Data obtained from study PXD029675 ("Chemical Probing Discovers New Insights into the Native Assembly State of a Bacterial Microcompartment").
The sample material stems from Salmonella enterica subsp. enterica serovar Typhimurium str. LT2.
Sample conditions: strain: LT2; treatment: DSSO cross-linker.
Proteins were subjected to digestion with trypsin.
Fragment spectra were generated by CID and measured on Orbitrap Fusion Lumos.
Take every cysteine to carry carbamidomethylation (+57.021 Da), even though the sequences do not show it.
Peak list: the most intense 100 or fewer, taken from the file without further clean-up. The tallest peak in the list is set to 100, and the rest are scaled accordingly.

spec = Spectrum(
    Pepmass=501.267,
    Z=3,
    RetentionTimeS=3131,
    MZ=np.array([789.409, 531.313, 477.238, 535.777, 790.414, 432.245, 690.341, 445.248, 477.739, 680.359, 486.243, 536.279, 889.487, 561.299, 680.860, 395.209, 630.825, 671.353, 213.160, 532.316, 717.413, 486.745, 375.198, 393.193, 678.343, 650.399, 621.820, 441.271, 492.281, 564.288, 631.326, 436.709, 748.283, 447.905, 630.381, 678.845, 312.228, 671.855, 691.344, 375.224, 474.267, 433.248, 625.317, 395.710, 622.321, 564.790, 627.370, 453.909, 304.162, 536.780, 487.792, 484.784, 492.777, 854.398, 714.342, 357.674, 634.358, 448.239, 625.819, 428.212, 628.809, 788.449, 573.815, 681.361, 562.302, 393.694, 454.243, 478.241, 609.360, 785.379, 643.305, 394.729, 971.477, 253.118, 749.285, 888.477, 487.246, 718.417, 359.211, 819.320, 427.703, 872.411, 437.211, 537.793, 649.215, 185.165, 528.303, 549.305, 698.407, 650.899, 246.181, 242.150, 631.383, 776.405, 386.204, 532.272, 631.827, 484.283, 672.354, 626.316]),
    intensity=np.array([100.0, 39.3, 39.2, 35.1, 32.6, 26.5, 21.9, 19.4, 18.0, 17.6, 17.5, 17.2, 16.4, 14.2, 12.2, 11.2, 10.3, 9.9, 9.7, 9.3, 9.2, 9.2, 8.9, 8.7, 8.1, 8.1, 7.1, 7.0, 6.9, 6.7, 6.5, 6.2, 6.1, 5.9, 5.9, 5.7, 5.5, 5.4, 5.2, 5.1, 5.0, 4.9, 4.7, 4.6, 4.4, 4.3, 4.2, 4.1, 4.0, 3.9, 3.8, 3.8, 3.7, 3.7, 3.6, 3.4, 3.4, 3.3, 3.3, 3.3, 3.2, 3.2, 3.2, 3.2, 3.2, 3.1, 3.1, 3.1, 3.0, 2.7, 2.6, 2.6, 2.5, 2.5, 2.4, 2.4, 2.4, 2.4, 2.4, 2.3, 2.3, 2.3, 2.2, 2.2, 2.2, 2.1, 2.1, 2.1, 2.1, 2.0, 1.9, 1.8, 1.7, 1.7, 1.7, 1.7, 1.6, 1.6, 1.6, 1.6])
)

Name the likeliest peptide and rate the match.
- AAVDAGSAAASVVGEVK, high

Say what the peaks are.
{"531.313": "y5", "432.245": "y4", "680.359": "y15^2+", "680.860": "y15^2+ isotope", "630.825": "y14^2+", "671.353": "y15-18^2+", "532.316": "y5 isotope", "717.413": "y7", "621.820": "y14-18^2+", "631.326": "y14^2+ isotope", "630.381": "y6", "671.855": "y15-18^2+ isotope", "375.224": "y3", "433.248": "y4 isotope", "622.321": "y14-18^2+ isotope", "453.909": "y15^3+", "854.398": "b11-18", "714.342": "b9", "428.212": "b5", "788.449": "y8", "681.361": "y15^2+ 2nd isotope", "454.243": "y15^3+ isotope", "785.379": "b10", "643.305": "b8", "394.729": "y8^2+", "971.477": "b12", "718.417": "y7 isotope", "359.211": "y7^2+", "872.411": "b11", "537.793": "y12^2+", "246.181": "y2", "242.150": "b3", "631.383": "y6 isotope", "631.827": "y14^2+ 2nd isotope", "672.354": "y15-18^2+ 2nd isotope"}